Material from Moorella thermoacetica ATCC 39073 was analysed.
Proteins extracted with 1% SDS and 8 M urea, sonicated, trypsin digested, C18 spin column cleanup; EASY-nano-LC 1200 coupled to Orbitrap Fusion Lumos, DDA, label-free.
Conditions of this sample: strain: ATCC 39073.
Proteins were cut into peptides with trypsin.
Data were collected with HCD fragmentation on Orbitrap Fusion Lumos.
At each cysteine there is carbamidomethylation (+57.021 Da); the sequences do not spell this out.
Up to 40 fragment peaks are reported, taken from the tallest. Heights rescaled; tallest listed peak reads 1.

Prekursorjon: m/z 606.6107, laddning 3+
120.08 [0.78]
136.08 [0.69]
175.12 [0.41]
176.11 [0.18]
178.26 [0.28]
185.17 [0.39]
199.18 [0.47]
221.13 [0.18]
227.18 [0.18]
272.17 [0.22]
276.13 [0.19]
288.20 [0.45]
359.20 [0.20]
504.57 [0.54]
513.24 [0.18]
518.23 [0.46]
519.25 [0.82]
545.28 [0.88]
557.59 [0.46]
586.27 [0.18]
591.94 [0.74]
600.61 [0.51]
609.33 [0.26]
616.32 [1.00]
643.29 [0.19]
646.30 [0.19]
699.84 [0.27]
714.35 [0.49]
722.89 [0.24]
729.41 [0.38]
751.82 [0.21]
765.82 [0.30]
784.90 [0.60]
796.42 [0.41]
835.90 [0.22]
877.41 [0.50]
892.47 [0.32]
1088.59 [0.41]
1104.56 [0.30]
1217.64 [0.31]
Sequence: unidentified